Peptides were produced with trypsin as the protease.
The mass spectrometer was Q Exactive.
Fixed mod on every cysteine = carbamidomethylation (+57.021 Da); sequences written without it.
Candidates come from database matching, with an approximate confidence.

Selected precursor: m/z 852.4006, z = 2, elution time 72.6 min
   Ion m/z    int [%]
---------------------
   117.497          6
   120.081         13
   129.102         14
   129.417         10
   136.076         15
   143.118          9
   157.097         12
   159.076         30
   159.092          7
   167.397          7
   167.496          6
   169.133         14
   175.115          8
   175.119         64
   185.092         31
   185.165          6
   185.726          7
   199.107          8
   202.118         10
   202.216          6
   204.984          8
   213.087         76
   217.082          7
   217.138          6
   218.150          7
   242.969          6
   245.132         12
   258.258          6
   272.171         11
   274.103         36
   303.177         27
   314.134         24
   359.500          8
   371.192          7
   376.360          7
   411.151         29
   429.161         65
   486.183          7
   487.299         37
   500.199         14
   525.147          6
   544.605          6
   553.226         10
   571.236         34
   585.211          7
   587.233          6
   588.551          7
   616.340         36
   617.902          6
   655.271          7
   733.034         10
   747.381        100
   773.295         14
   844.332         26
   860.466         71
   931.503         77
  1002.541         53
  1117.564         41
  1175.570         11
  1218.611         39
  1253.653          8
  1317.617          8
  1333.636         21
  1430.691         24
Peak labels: 175.119 -> y1 +R; 303.177 -> y2 +Q; 487.299 -> y4 +AI; 616.340 -> y5 +E; 747.381 -> y6 +M; 860.466 -> y7 +I; 931.503 -> y8 +A; 1002.541 -> y9 +A; 1117.564 -> y10 +D; 1218.611 -> y11 +T; 1333.636 -> y12 +D; 1430.691 -> y13 +P; 159.076 -> b2 +TG; 274.103 -> b3 +D; 486.183 -> b5 +PD; 587.233 -> b6 +T; 773.295 -> b8 +DA; 844.332 -> b9 +A; 185.092 -> internal DP-CO; 213.087 -> internal DP; 217.082 -> internal DT; 217.138 -> internal IM-CO; 245.132 -> internal IM; 314.134 -> internal PDT; 371.192 -> internal DAAI; 429.161 -> internal DPDT; 500.199 -> internal PDTDA; 571.236 -> internal PDTDAA
Interpretation: TGDPDTDAAIMEAIQR
Match probability: 99%
Modifications: none
Chemical formula: C69H114N20O28S
Theoretical neutral mass: 1702.7832 Da
Mass error: +2.0 ppm
Share of listed intensity explained: 75%
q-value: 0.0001
Residues whose order the peaks leave open: T1-G2, A13-I14